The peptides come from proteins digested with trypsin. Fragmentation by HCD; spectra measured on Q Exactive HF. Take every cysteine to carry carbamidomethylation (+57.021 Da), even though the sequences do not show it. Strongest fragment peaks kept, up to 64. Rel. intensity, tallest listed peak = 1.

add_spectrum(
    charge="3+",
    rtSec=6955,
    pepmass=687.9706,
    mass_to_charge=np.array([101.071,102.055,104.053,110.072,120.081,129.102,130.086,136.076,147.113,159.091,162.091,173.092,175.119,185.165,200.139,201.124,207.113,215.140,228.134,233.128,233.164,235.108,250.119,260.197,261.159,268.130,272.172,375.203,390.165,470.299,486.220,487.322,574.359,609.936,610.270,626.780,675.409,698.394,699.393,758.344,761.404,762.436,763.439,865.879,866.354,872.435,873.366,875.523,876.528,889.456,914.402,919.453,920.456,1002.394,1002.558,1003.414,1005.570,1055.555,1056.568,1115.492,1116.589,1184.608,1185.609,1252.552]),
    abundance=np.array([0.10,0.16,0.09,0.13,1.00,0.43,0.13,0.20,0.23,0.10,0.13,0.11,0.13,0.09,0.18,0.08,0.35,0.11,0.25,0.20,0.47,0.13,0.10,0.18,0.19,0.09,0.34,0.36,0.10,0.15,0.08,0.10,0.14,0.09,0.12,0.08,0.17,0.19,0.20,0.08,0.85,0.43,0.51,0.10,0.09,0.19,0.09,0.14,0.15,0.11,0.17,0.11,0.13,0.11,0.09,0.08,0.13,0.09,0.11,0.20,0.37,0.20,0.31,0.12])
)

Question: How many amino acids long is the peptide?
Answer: Number of residues: 16.

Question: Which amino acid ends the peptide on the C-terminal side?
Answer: Arginine, written R.

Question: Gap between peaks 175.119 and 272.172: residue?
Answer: The gap comes to 97.053. The residue that fits is proline (P), residue mass 97.053.

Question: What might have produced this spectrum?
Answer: FSPYEWHLEDNNEEPR 99%

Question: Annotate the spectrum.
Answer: 102.055 imm. E | 110.072 imm. H | 120.081 imm. F | 136.076 imm. Y | 159.091 imm. W | 175.119 y1 | 207.113 a2 | 235.108 b2 | 272.172 y2 | 390.165 internal PYE | 609.936 y14+++ | 610.270 y14+++ 13C | 626.780 y10++ | 758.344 y6 | 865.879 y13++ | 873.366 y7 | 914.402 y14++ | 1115.492 y9 | 1252.552 y10
Looks chimeric with: KVLEPMPSTAEISTSGAVLK (3+, m/z 686.71): 147.113 y1 | 260.197 y2 | 470.299 b4 | 487.322 y5 | 574.359 y6 | 698.394 b6 | 762.436 y8 | 875.523 y9